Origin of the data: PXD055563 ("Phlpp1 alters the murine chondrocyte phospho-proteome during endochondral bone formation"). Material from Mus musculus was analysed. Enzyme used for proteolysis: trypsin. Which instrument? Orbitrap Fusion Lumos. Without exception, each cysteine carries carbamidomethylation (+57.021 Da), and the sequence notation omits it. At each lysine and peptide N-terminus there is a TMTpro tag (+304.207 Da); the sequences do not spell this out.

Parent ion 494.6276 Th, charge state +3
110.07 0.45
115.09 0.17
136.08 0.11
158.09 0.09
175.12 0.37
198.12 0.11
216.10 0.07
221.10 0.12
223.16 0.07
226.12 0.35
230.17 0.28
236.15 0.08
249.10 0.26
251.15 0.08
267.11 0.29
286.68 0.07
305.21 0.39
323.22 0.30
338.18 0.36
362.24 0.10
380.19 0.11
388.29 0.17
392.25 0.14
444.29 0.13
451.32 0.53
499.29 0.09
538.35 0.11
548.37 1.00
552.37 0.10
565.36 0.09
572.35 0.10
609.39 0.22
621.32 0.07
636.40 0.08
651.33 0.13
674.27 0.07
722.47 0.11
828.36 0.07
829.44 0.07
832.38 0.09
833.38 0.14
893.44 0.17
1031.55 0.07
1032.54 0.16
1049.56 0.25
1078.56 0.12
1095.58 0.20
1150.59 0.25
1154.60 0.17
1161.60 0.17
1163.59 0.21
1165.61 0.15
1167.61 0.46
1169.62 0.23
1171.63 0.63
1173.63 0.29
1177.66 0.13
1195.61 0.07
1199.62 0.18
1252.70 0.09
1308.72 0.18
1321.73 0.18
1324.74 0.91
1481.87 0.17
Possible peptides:
  RQQEANK: strong, 90%
Mods: only the fixed ones; Theoretical neutral mass: 1480.8607 Da; Precursor mass error: +0.2 ppm; Protein match: MAP7 domain-containing protein 3 (Map7d3, A2AEY4); Protein positions: 76-82; Organism: Mus musculus; Neutral mass: 1480.861 Da; Order taken from the database: R1-E4
Fragment ions:
451.32: y1
565.36: y2
636.40: y3
1031.55: b6
572.35: b2-NH3
286.68: b2-NH3²⁺
829.44: b4-NH3
1481.87: p
305.21: whole tag